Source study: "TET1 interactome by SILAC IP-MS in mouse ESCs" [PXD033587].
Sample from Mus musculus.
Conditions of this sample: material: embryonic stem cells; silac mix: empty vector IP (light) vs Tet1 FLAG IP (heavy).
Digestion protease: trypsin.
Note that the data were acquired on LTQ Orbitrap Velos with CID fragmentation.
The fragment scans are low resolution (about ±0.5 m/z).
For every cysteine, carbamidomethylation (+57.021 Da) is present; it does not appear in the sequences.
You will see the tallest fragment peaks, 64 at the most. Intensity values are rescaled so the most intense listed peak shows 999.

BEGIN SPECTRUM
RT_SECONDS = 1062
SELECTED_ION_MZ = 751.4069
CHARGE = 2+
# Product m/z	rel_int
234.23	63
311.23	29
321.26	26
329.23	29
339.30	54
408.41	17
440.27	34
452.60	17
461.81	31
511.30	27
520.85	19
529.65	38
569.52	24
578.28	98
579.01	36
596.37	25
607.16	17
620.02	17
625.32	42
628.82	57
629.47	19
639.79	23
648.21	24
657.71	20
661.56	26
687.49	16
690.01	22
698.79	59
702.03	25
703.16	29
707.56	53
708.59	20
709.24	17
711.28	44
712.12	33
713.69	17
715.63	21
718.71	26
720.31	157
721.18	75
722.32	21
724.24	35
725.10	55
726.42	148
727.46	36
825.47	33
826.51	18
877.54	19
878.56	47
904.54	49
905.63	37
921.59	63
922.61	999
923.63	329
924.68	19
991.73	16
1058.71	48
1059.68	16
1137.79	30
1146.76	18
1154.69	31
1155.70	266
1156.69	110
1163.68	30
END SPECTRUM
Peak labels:
| m/z | ion |
|---|---|
| 339.30 | y3 +PGR(+10.01) |
| 440.27 | y4 +T |
| 511.30 | y5 +A |
| 625.32 | y6 +N |
| 726.42 | y7 +T |
| 825.47 | y8 +V |
| 922.61 | y9 +P |
| 461.81 | y9^2 |
| 1058.71 | y10 +K(+8.01) |
| 1155.70 | y11 +P |
| 578.28 | y11^2 |
| 877.54 | b9 |
| 1163.68 | b12 +NAT |
| 321.26 | y3-H2O |
| 904.54 | y9-H2O |
| 1137.79 | y11-H2O |
| 329.23 | b4-H2O |
| 727.46 | y7 M+1 |
| 826.51 | y8 M+1 |
| 923.63 | y9 M+1 |
| 1059.68 | y10 M+1 |
| 1156.69 | y11 M+1 |
Proposed peptide: SGTTPK(+8.01)PVTNATPGR(+10.01) - 99%
Mods: a heavy SILAC label on K6 and a heavy SILAC label on R15; Molecular formula: C50[13C]12H106N14[15N]6O22; Monoisotopic mass: 1500.8015 Da; Mass error: -1.5 ppm; Matched intensity: 63%; Cleavages seen: 9 of 14; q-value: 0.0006; Measured neutral mass: 1500.799 Da; Order not shown by the fragments: S1-T4, P13-R15